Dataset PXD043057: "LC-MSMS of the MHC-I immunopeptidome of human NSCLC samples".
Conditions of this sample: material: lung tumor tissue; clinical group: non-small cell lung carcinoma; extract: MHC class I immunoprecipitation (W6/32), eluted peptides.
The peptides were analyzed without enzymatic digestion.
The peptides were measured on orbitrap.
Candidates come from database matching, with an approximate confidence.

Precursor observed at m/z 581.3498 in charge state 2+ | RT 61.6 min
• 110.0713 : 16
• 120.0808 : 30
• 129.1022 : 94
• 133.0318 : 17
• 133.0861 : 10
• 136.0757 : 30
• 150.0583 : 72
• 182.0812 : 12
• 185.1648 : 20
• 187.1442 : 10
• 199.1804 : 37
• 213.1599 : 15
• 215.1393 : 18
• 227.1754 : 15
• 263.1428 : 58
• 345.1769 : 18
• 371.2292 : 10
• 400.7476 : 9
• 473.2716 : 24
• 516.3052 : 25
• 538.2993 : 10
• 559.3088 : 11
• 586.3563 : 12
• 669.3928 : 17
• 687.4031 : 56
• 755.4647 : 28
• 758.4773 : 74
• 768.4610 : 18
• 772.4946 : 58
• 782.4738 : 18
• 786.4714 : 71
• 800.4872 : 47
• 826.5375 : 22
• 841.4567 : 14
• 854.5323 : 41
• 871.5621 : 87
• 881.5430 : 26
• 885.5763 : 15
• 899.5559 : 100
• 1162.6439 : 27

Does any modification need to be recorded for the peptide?
No.

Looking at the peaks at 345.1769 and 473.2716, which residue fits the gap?
Subtraction gives 128.0947, which matches the residue mass of lysine (K) (128.0950).

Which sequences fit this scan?
KTDKTLVLLM
Posterior probability: 0.98

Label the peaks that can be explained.
* 899.5559 = b8
* 871.5621 = a8
* 758.4773 = a7
* 150.0583 = y1
* 786.4714 = b7
* 263.1428 = y2
* 687.4031 = b6
* 800.4872 = y7-NH3
* 199.1804 = int. LL-CO
* 881.5430 = b8-H2O
* 473.2716 = b4
* 185.1648 = int. LV-CO
* 345.1769 = b3
* 215.1393 = int. TL
* 768.4610 = b7-H2O
* 669.3928 = b6-H2O
* 227.1754 = int. LL
* 213.1599 = int. LV
* 187.1442 = int. TL-CO
* 400.7476 = y7-NH3(2+)

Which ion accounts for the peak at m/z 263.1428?
You are looking at y2 at m/z 263.1428, which corresponds to the last 2 residues (LM), charge 1+.

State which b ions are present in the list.
b3, b4, b6, b7 and b8.

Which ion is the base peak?
What appears at m/z 899.5559 is b8, namely the first 8 residues (KTDKTLVL), charge 1+.

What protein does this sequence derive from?
Profilin-1 (PFN1, P07737), residues 105 to 114.